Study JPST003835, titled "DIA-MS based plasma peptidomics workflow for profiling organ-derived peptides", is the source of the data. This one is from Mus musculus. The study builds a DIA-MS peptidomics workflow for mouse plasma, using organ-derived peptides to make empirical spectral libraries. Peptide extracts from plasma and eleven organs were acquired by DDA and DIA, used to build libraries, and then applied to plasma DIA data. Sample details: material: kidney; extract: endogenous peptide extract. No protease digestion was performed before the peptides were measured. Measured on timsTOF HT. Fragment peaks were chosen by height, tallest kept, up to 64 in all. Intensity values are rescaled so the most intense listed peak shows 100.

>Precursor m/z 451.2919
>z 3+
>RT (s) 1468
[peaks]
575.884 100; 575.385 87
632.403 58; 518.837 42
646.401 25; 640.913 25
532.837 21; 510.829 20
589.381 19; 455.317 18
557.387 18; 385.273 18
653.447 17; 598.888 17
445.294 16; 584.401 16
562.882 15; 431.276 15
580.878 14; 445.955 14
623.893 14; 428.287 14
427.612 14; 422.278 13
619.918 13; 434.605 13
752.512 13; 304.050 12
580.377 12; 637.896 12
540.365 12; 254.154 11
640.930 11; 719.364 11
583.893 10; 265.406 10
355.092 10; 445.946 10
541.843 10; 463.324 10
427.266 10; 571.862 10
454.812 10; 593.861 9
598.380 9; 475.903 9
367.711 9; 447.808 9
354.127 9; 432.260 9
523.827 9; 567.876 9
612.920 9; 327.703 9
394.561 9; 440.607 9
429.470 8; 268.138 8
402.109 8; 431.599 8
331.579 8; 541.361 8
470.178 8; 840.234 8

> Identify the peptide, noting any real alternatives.
1. ANLQRVLLRLR (confidence 99%)

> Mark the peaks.
385.273 = y6++, 427.612 = y10+++, 454.812 = y7-NH3++, 463.324 = y7++, 518.837 = y8-NH3++, 523.827 = b9-H2O++, 532.837 = b9++, 540.365 = y4-NH3, 557.387 = y4, 575.385 = y9-NH3++, 575.884 = y9-NH3++ M+1, 580.377 = b10-H2O++, 580.878 = b10-H2O++ M+1, 583.893 = y9++, 589.381 = b10++, 632.403 = y10-NH3++, 640.913 = y10++, 653.447 = y5-NH3, 752.512 = y6-NH3